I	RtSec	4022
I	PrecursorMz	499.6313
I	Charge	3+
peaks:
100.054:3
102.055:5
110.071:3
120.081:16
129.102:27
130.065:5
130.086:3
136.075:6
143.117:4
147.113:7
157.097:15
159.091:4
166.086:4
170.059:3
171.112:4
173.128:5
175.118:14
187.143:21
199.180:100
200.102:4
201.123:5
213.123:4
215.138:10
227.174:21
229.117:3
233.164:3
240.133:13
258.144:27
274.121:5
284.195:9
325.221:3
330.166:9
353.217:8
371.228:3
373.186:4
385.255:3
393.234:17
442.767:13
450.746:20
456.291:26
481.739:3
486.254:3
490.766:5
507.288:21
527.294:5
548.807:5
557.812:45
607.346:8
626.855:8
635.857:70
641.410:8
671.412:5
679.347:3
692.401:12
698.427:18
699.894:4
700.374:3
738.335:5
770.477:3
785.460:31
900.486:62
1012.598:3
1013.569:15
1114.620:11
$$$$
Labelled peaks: y1+ +R 175.12, y4+ +PAL 456.29, y6+ +GK 641.41, y7+ +G 698.43, y8+ +S 785.46, y8++ 393.23, y9+ +D 900.49, y9++ 450.75, y10+ +I 1013.57, y10++ 507.29, y11+ +T 1114.62, y11++ 557.81, y12++ +V 607.35, y13++ +G 635.86, y14++ +I 692.40, b2+ +II 227.17, b3+ +G 284.20, y11-H2O++ 548.81, y13-H2O++ 626.86, a2+ 199.18, int GV-CO 129.10, int IG-CO 143.12, int GV 157.10, int IG 171.11, int VT-CO 173.13, int TI-CO 187.14, int VT 201.12, int TI 215.14, int ID 229.12, int GVT-H2O 240.13, int GVT 258.14, int TID 330.17, int IGVT 371.23
First choice: IIGVTIDSGGKPALR
Confidence in the match: near certain
Modifications: none | Mass error: -0.1 ppm | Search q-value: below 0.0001 | Protein's organism: Marchantia polymorpha | Order not fixed by the main ion series: G10-K11, P12-L14

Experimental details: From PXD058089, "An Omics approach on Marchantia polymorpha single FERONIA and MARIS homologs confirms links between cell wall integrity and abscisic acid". The sample was taken from Marchantia polymorpha. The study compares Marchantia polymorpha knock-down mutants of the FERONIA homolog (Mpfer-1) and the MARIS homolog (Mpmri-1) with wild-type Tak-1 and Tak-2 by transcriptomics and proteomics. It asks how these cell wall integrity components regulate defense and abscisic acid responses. Proteins were digested with trypsin. These are HCD spectra acquired on Q Exactive Plus.